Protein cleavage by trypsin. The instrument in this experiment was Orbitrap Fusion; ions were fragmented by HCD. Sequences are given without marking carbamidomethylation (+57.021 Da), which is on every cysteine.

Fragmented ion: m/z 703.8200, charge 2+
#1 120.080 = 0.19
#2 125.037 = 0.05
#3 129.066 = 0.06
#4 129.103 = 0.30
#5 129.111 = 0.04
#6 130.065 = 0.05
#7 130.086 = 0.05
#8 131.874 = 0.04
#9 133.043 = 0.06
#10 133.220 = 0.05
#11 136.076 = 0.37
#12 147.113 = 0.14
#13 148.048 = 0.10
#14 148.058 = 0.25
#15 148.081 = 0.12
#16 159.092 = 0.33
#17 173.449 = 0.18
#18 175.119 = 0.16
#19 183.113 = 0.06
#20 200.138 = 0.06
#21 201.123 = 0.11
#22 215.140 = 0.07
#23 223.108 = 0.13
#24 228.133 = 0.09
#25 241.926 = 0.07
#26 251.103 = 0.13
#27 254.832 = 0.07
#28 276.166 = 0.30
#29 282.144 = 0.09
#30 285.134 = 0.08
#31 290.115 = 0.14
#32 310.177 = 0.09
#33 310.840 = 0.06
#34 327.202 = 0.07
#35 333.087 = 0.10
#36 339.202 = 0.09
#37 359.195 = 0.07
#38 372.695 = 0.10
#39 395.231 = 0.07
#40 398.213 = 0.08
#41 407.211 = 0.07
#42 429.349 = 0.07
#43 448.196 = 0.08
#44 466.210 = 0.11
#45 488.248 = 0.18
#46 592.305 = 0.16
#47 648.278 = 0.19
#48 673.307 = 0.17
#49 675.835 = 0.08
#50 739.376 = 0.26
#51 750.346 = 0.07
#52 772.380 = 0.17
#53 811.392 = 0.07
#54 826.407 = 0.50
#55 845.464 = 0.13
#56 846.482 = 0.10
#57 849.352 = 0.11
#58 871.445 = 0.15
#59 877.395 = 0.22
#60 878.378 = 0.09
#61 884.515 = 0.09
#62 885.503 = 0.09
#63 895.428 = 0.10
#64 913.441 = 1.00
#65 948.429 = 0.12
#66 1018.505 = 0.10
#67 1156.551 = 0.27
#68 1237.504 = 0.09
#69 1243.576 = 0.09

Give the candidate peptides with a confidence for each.
YSGWSSFTTGASR
Estimated probability: 99%

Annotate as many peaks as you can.
ion	m/z
y9	913.44
y8	826.41
imm(Y)	136.08
imm(W)	159.09
y11	1156.55
y7	739.38
imm(F)	120.08
y6	592.31
y1	175.12
b3-H2O	290.12
a2	223.11
b2	251.10
y9-H2O	895.43
y12	1243.58

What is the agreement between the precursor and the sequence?
The expected m/z is 703.8204, making the error -0.6 ppm.

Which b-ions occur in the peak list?
b2.